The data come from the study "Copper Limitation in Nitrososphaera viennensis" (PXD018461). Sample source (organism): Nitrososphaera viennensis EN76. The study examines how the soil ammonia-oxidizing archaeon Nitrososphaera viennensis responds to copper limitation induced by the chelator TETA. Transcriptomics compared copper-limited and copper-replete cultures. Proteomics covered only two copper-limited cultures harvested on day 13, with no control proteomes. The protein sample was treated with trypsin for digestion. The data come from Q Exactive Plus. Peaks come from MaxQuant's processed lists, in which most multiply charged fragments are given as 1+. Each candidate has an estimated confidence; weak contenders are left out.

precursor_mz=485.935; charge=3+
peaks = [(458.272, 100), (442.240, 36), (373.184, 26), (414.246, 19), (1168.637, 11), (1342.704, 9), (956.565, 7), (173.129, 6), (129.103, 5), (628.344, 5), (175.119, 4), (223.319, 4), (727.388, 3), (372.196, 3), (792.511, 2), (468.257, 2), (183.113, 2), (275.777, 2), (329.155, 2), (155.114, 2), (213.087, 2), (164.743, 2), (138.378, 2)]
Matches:
#1 LSSPDVLQDRVAR | 90%
Species: Nitrososphaera viennensis; Order taken from the database: P4-D5, V6-A12
Labelled peaks: y1 175.119 | y8 956.565 | y10 1168.637 | y11²⁺ 628.344 | y12 1342.704 | y6-NH3 727.388 | b2-H2O 183.113 | a2 173.129